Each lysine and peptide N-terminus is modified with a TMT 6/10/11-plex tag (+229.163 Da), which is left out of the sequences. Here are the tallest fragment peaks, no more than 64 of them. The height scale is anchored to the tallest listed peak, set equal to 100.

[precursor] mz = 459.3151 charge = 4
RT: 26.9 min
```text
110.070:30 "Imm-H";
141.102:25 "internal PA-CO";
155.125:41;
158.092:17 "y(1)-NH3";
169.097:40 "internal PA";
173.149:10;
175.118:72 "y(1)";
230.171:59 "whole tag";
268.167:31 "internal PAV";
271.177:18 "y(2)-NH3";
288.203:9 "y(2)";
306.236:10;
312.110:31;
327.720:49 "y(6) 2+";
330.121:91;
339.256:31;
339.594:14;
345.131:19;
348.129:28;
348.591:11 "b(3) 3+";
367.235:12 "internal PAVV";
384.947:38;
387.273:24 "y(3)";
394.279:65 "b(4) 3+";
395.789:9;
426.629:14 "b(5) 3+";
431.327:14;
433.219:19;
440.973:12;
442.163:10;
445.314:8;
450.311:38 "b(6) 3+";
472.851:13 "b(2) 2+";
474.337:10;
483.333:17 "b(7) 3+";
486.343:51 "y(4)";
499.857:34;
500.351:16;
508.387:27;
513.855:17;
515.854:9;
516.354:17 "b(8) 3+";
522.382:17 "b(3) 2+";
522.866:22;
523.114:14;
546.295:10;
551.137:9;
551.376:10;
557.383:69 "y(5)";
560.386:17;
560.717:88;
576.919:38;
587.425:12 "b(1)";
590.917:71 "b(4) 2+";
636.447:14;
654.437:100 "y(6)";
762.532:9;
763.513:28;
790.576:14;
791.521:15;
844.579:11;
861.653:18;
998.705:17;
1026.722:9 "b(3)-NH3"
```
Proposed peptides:
- KKVHPAVVIR (99%)
Theoretical neutral mass: 1833.2285 Da; Matched intensity: 52%; Neutral mass: 1833.231 Da; Order taken from the database: none

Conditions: Organisms in this study: Homo sapiens and Rattus norvegicus. Protease for the digest: Arg-C. Run on Orbitrap Fusion Lumos, fragmented with HCD.